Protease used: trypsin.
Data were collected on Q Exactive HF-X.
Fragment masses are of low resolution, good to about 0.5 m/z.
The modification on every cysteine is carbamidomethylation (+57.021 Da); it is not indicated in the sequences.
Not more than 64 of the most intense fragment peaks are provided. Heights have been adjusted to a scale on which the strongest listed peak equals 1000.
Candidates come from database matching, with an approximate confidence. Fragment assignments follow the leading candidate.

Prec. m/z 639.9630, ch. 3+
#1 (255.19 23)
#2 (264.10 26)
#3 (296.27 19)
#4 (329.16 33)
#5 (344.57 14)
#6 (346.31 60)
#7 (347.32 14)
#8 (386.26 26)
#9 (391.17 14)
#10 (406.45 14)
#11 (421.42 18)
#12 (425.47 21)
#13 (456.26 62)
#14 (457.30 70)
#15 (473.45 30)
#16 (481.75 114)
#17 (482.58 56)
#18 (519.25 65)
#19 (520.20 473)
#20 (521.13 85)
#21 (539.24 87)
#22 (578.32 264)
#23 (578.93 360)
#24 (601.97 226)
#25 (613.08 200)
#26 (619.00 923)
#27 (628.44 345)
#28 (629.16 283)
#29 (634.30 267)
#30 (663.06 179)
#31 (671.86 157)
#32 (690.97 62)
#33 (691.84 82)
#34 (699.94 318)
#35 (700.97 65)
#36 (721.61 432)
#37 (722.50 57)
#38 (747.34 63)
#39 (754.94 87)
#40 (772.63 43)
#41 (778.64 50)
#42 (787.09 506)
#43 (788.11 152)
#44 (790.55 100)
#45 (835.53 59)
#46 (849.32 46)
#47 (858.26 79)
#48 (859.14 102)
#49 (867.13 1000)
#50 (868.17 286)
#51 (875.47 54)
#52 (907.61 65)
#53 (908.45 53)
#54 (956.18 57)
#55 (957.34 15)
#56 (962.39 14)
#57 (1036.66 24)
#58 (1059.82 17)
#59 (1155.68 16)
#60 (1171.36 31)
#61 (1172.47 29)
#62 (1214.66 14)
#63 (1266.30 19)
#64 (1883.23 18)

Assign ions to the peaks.
- y4, 520.20
- y5 +V, 619.00
- y6 +K, 747.34
- y8 +NT, 962.39
- y8++, 481.75
- y9++ +D, 539.24
- y10 +H, 1214.66
- y11++ +Q, 671.86
- y12++ +V, 721.61
- y13++ +M, 787.09
- y14++ +C, 867.13
- y14+++, 578.32
- y15+++ +A, 601.97
- b3 +NAC, 346.31
- b8, 956.18
- b10 +NT, 1171.36
- b12++ +KV, 699.94
- y11-H2O++, 663.06
- b3-NH3, 329.16
- b12-H2O++, 690.97
- precursor-H2O+++, 634.30
- y4 M+1, 521.13
- b8 M+1, 957.34
- b10 M+1, 1172.47

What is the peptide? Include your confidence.
NACMVQHDNTKVPM(ox)TR
Confidence: very high, 99%

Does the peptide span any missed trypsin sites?
Yes, 1; the enzyme did not cut after K11.

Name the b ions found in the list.
b3, b8, b10 and b12.

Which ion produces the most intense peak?
The identity of the m/z 867.13 peak is y14++: the last 14 residues (CMVQHDNTKVPMTR), charge 2+.

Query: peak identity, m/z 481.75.
The annotation at m/z 481.75 is y8++, which stands for the last 8 residues (NTKVPMTR), charge 2+.